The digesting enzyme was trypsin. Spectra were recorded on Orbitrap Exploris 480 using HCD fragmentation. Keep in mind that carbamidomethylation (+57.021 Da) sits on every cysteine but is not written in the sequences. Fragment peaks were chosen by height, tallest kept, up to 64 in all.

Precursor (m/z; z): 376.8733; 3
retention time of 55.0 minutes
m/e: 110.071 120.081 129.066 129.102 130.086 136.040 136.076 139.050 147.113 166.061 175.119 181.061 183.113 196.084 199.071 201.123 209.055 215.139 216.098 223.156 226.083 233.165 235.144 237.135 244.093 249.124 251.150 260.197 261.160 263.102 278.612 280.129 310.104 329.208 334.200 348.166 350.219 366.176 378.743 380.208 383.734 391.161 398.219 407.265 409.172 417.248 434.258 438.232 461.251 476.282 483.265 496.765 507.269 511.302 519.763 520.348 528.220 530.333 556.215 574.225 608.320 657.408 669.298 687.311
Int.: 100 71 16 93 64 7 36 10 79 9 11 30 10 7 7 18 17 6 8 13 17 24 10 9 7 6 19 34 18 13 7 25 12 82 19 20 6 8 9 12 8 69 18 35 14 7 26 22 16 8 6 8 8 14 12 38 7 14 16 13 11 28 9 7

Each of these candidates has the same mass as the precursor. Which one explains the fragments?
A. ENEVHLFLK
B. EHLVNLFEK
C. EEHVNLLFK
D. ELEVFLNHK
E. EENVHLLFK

The peptide is ENEVHLFLK (A). Count of matched b and y ions: 8 for A, 1 for B, 3 for C, 3 for D and 6 for E.

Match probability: 99%
Interpreted peaks: imm H (110.071) | y1-H2O (129.102) | y5²⁺ (329.208) | y1 (147.113) | imm F (120.081) | y1-NH3 (130.086) | y4 (520.348) | y3 (407.265) | y2 (260.197) | y5 (657.408) | y7-H2O²⁺ (434.258) | internal LF-CO (233.165) | internal EVH-H2O (348.166) | internal HL (251.150) | internal HLF (398.219) | internal LF (261.160) | b2-H2O (226.083) | internal HLFL (511.302) | internal HL-CO (223.156) | y6²⁺ (378.743) | internal VH (237.135) | internal EVH (366.176) | a2 (216.098) | b2 (244.093) | internal VHL (350.219)